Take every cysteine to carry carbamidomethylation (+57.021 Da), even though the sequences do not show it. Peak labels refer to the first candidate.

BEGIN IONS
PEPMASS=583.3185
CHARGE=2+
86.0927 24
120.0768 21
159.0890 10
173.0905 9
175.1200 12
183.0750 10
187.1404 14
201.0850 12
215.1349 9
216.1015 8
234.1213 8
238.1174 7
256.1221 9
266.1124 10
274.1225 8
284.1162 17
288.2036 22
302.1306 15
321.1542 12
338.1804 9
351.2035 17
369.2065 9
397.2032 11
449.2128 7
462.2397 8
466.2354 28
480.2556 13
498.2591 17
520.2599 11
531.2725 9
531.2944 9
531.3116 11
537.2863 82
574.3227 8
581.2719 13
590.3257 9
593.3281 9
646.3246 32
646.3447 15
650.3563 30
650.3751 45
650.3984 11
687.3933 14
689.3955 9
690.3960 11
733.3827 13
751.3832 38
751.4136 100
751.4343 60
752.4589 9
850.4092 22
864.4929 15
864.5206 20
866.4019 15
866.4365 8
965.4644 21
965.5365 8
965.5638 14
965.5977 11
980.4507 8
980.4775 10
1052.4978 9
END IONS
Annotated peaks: 173.0905: a2; 175.1200: y1; 183.0750: b2-H2O; 201.0850: b2; 302.1306: b3; 321.1542: y2-NH3; 338.1804: y2; 397.2032: b4-H2O; 449.2128: y3-NH3; 466.2354: y3; 498.2591: b5-H2O; 520.2599: y4-NH3; 537.2863: y4; 650.3563: y5; 733.3827: y6-H2O; 751.4136: y6; 864.4929: y7; 965.5365: y8
Rank 1: EATLTIAQYR
ID confidence: almost certain, 99%
Modifications: none
Molecular formula: C51H84N14O17
Mass error: +7.3 ppm
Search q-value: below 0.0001
Organism: Homo sapiens
Observed mass: 1164.622 Da
Order not fixed by the main ion series: E1-A2

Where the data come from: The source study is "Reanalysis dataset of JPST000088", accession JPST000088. The sample under study is from Homo sapiens. Digestion enzyme: trypsin. Recorded on TripleTOF 5600.